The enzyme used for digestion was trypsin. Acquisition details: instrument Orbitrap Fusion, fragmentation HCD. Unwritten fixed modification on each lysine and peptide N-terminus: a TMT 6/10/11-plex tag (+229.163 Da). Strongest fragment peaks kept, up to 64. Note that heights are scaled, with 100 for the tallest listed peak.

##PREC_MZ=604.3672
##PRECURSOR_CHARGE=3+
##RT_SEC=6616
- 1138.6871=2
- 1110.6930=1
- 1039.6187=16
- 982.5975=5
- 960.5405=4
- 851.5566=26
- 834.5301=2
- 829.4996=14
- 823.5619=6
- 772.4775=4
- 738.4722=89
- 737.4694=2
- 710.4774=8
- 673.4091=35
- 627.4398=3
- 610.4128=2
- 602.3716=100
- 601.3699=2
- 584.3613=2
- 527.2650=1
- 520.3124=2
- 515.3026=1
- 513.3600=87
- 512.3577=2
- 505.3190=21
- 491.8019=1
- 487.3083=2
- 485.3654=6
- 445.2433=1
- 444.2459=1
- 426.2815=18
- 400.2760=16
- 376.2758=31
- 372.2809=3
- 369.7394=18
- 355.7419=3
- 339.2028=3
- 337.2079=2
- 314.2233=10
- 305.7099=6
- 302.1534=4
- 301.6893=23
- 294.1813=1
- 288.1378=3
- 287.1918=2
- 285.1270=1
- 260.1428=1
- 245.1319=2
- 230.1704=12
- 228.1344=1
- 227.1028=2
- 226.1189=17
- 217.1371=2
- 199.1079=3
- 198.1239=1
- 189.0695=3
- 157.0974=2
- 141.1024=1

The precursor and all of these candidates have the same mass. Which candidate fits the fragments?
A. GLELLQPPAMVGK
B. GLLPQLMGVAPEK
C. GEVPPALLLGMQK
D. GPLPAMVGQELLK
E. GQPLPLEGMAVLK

B, peptide GLLPQLMGVAPEK.

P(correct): 0.99
Peak assignments:
mz,ion
157.0974,int(GV)
189.0695,int(MG)
198.1239,int(PQ-CO)
199.1079,int(PE-CO)
217.1371,int(LM-CO)
226.1189,int(PQ)
227.1028,int(PE)
228.1344,int(GVA)
230.1704,intact tag
245.1319,int(LM)
287.1918,b(1)
288.1378,int(MGV)
301.6893,y(3) 2+
302.1534,int(LMG)
337.2079,y(4) 2+
339.2028,int(LPQ)
372.2809,a(2)
376.2758,y(1)
400.2760,b(2)
485.3654,a(3)
487.3083,y(2)-H2O
505.3190,y(2)
513.3600,b(3)
527.2650,int(PQLMG)
584.3613,y(3)-H2O
602.3716,y(3)
610.4128,b(4)
673.4091,y(4)
710.4774,a(5)
738.4722,b(5)
772.4775,y(5)
823.5619,a(6)
829.4996,y(6)
834.5301,b(6)-NH3
851.5566,b(6)
960.5405,y(7)
982.5975,b(7)
1039.6187,b(8)
1110.6930,a(9)
1138.6871,b(9)